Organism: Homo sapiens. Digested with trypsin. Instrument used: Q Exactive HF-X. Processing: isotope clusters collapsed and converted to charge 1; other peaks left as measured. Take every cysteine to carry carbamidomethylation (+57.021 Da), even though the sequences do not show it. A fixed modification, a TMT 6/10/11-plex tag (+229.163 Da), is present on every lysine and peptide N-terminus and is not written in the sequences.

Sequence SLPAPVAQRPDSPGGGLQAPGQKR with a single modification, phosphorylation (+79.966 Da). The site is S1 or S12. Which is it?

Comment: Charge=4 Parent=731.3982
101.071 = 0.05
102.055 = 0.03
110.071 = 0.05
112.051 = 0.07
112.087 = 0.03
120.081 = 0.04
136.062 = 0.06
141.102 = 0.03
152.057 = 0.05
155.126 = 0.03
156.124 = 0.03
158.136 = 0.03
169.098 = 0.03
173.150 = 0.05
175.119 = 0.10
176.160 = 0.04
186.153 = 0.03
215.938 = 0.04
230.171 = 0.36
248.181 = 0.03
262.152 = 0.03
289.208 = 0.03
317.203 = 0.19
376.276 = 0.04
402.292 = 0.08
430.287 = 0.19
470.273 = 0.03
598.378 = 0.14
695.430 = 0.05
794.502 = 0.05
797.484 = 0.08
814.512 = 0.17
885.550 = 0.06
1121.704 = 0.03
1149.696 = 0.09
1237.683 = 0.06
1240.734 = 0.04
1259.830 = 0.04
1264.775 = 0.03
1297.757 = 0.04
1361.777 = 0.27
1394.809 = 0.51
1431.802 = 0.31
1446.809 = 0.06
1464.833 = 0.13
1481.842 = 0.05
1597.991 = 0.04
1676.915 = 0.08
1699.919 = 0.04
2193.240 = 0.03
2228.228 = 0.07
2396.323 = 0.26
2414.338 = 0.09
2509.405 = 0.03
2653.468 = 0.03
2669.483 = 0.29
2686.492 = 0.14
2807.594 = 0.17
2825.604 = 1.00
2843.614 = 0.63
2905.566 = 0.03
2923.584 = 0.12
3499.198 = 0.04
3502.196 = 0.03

Position of the modification: S12. Written out: SLPAPVAQRPDS[Phospho]PGGGLQAPGQKR. The fragment evidence, b1 at 317.203, b2 at 430.287 and b11 at 1361.777, agrees with S12 but not with S1.

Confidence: firm, 99%
Ion assignments: immonium Q 101.071 | immonium R-NH3 112.087 | y1 175.119 | whole tag 230.171 | a1 289.208 | b1 317.203 | a2 402.292 | b2 430.287 | b4 598.378 | b5 695.430 | b6 794.502 | y5-NH3 797.484 | y5 814.512 | y6 885.550 | a9 1121.704 | b9 1149.696 | y10 1240.734 | y11 1297.757 | b11 1361.777 | y12 1394.809